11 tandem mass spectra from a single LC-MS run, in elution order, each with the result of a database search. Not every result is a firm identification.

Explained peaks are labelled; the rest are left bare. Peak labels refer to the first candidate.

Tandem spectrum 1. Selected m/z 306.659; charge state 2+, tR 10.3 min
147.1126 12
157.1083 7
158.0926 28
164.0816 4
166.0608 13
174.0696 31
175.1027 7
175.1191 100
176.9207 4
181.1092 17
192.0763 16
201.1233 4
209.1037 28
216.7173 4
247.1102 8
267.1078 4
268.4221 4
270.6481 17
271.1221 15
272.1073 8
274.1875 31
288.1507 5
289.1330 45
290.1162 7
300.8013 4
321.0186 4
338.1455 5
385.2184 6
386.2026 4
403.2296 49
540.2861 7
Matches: unassigned

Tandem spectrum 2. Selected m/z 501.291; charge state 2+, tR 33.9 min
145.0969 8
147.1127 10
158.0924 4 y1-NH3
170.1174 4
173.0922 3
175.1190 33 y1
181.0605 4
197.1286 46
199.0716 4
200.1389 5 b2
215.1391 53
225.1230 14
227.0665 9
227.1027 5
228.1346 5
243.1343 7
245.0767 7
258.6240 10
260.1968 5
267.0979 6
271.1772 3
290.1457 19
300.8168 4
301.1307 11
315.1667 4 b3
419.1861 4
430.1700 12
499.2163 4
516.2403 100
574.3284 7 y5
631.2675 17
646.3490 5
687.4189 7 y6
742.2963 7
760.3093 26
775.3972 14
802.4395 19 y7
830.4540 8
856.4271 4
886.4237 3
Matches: {"AKDIINTAR": 0.70}
Apparently also in the isolation window: EIEDPEDR [z=2] - 243.1343 b2 | 290.1457 y2 | 419.1861 y3 | 516.2403 y4 | 631.2675 y5 | 760.3093 y6

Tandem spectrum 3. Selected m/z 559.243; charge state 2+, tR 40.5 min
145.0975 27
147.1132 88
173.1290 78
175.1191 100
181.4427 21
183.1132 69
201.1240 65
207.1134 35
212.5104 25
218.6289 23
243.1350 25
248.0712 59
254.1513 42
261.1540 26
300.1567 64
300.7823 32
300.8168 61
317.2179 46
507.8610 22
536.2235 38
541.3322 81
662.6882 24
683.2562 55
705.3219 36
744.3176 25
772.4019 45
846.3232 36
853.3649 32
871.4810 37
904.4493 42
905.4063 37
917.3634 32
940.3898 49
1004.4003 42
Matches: no peptide assigned

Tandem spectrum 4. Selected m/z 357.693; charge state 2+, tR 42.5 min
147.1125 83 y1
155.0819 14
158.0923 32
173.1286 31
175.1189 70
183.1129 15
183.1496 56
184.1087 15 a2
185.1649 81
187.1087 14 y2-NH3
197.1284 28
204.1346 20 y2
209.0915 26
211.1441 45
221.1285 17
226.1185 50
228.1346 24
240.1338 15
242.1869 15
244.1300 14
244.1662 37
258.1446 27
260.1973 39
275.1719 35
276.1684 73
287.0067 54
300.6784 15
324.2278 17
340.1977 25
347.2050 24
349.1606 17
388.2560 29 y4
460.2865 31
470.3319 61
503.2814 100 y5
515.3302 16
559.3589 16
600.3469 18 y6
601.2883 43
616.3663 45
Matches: {"NPDAIGK": 0.85}
Order not shown by the fragments: A4-I5

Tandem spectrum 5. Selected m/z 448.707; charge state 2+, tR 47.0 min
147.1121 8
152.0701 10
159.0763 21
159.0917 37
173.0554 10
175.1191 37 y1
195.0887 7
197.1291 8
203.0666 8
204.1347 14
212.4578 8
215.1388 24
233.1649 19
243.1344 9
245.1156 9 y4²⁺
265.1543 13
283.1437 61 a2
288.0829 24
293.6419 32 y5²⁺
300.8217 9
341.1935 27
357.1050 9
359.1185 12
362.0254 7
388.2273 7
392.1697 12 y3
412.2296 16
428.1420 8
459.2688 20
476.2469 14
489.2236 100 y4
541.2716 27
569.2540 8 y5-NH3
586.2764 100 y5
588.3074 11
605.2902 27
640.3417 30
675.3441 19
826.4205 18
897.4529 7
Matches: {"FYPPGC(cam)R": 0.70}

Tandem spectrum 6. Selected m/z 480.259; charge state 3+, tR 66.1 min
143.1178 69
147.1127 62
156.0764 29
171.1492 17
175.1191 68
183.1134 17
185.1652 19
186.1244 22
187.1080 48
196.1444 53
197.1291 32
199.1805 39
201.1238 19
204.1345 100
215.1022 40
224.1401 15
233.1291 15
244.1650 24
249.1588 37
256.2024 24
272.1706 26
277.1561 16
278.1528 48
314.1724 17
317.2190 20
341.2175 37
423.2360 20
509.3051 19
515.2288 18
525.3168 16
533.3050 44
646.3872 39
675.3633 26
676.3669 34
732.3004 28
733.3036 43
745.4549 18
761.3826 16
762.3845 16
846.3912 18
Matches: unassigned

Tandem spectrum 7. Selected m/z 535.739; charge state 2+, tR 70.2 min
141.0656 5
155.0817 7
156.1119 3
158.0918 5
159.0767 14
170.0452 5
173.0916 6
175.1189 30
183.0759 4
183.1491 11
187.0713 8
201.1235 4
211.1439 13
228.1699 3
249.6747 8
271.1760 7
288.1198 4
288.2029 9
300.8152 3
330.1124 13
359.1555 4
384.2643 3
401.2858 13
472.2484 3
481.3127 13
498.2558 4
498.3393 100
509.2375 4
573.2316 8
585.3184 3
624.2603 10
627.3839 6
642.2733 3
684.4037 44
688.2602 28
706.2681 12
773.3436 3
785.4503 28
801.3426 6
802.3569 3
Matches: unassigned
A peptide near this m/z would explain some peaks: EAM(ox)KDDITGEPLIR [z=3] - 175.1189 y1 | 288.2029 y2 | 401.2858 y3 | 498.3393 y4 | 627.3839 y5 | 684.4037 y6 | 706.2681 b6 | 785.4503 y7

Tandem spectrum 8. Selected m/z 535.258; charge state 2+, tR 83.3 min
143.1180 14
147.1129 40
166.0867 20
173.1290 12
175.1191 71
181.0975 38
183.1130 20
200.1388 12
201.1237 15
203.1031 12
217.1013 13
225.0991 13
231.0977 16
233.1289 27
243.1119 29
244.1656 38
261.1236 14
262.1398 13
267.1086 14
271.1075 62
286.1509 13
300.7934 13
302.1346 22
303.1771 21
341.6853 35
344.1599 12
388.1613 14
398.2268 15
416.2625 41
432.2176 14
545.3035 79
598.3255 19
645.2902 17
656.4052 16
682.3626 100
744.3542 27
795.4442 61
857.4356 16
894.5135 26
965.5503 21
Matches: no confident match
A peptide near this m/z would explain some peaks: M(ox)PYTEAVIHEIQR [z=3] - 175.1191 y1 | 303.1771 y2 | 416.2625 y3 | 545.3035 y4 | 682.3626 y5 | 795.4442 y6 | 894.5135 y7 | 965.5503 y8

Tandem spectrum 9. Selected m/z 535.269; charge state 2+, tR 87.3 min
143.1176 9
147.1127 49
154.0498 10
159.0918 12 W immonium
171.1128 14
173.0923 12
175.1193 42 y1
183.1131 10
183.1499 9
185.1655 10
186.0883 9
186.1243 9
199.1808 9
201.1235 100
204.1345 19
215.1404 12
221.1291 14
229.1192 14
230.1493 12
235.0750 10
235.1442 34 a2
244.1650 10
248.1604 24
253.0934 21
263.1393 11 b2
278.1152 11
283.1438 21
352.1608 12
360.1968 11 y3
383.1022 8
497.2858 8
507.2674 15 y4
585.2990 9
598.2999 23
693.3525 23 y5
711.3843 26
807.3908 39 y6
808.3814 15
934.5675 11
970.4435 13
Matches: {"VYNWFANR": 0.90}
Order not shown by the fragments: V1-Y2, A6-N7

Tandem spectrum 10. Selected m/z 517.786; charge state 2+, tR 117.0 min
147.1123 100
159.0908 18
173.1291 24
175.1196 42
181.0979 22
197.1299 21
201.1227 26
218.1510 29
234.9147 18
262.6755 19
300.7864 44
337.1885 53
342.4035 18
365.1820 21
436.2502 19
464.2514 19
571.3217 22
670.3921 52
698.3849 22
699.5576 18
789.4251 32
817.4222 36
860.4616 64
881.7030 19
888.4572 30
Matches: no reliable match

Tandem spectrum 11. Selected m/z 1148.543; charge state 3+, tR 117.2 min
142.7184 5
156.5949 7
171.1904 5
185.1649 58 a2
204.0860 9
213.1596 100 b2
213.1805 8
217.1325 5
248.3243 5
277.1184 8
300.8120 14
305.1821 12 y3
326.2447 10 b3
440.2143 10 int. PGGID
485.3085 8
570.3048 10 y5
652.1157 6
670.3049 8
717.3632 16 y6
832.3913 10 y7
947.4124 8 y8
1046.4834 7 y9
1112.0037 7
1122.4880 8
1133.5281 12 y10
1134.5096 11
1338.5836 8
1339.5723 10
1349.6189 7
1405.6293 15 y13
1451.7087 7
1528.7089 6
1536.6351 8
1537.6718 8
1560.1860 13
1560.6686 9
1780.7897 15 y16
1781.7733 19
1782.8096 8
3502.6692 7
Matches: {"LVLPGGIDTHTHM(ox)QFPFMGSQSVDDFHQGTK": 0.90}
Order not shown by the fragments: L1-V2, P4-F15, P16-M18, G19-Q21, H27-Q28, G29-K31

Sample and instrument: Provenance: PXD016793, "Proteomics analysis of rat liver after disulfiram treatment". The sample was prepared from Rattus norvegicus. The digest was prepared with trypsin. The spectra come from Q Exactive, and fragmentation was by HCD.